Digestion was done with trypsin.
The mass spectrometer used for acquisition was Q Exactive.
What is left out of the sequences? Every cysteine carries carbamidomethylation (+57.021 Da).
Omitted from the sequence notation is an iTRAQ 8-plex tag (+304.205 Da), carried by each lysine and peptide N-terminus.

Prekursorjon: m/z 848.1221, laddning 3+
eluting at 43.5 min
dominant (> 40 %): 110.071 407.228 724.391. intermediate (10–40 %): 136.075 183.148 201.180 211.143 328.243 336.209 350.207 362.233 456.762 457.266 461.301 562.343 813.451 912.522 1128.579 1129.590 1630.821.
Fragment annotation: 724.391: y6, 1128.579: y10, 1630.821: y14, 362.233: b1, 461.301: b2, 562.343: b3, 350.207: b4++, 813.451: b5, 407.228: b5++, 912.522: b6, 456.762: b6++, 183.148: internal PI-CO, 211.143: internal PI, 110.071: immonium H, 136.075: immonium Y, 457.266: b6++ M+1, 1129.590: y10 M+1
Top candidate: GVTHNVPIYEGYALPHAIMR (very likely, 90%)
PTMs: only the fixed ones; Theoretical neutral mass: 2541.3469 Da; Backbone bonds with an ion: 8 of 19; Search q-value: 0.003; Neutral mass: 2541.344 Da